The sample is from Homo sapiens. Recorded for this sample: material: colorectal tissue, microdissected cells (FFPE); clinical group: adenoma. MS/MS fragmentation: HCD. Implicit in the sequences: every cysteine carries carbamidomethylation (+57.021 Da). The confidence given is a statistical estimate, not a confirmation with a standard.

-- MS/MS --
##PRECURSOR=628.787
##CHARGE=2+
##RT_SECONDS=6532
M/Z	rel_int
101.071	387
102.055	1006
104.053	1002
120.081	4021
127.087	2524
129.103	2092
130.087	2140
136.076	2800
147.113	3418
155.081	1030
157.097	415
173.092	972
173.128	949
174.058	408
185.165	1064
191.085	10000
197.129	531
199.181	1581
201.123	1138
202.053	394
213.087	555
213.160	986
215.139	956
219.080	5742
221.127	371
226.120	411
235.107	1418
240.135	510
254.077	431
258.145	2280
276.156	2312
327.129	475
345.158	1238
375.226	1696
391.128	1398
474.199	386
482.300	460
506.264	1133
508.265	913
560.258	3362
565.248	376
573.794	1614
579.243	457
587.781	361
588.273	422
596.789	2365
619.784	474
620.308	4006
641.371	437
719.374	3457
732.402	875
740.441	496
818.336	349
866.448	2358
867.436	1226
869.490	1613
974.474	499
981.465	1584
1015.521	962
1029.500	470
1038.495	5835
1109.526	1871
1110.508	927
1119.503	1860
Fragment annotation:
- 102.06: immonium E
- 104.05: immonium M
- 120.08: immonium F
- 129.10: y1-H2O
- 130.09: y1-NH3
- 147.11: y1
- 155.08: b2-CH4SO
- 191.09: a2
- 219.08: b2
- 258.15: y2-H2O
- 276.16: y2
- 327.13: b4-CH4SO
- 345.16: internal-VNM
- 375.23: y3
- 391.13: b4
- 474.20: b5-CH4SO
- 506.26: y4
- 596.79: precursor-CH4SO^2+
- 619.78: precursor-H2O^2+
- 620.31: y5
- 719.37: y6
- 866.45: y7
- 981.47: y8
- 1038.50: y9
- 1109.53: y10
Candidate peptides:
1. M[+15.9949]AGDFVNMVEK	99%
Calculated mass: 1255.5577 Da
Explained intensity: 63%
Organism: Homo sapiens
Precursor neutral mass: 1255.559 Da
Order not shown by the fragments: none